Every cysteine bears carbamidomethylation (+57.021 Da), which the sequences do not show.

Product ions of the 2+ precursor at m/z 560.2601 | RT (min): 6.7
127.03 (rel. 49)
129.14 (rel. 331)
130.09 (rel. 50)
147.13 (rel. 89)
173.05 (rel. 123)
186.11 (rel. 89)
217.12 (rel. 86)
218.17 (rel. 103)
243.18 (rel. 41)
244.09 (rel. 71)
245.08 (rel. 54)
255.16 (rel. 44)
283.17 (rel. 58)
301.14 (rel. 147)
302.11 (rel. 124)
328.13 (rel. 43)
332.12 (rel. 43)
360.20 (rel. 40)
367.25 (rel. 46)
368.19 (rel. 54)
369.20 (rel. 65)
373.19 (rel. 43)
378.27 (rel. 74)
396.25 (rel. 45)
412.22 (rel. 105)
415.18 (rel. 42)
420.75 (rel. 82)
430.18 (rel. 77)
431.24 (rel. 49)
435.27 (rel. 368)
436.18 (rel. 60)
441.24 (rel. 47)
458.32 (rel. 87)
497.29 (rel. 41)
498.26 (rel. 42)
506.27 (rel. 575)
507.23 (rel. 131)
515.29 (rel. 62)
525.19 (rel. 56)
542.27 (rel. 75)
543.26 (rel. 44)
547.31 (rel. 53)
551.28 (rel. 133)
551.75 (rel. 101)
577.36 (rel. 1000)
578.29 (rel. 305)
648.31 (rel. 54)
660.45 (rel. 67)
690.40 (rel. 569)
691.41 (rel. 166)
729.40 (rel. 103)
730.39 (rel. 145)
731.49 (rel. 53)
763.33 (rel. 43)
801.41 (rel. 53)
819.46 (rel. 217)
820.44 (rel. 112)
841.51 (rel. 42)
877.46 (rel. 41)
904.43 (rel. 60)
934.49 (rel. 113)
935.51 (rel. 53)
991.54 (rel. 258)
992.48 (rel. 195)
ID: GAGDELAAGCAK [99%]
Modifications: only the fixed ones | Formula: C44H74N14O18S | Theoretical neutral mass: 1118.5026 Da | Precursor error: +2.7 ppm | Intensity explained: 72% | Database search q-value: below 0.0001 | Taxon: Nitrosopumilus maritimus | Observed mass: 1118.506 Da | Order not shown by the fragments: G1-A2
Assigned peaks:
ion	m/z
b2	129.14
y1	147.13
b3	186.11
y2	218.17
b4-H2O	283.17
b4	301.14
y3-H2O	360.20
y3	378.27
b5-H2O	412.22
b5	430.18
y4	435.27
y4 isotope	436.18
y5	506.27
y5 isotope	507.23
a6	515.29
b6-H2O	525.19
b6	543.26
parent-H2O++	551.28
y6	577.36
y6 isotope	578.29
y7	690.40
y7 isotope	691.41
y8-H2O	801.41
y8	819.46
y8 isotope	820.44
y9	934.49
y9 isotope	935.51
y10	991.54
y10 isotope	992.48

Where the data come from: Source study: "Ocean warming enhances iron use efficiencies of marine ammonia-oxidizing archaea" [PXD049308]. The sample derives from Nitrosopumilus maritimus SCM1. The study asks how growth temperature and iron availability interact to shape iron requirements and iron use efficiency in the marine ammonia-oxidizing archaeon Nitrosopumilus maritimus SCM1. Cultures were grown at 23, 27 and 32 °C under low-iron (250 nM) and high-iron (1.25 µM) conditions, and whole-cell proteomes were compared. Recorded for this sample: strain: SCM1; material: whole cells; medium: trace metal clean medium with 1 mM ammonia. Protease used: trypsin. MS used: Orbitrap Fusion. Fragments were measured at unit resolution, so match them within 0.5 m/z.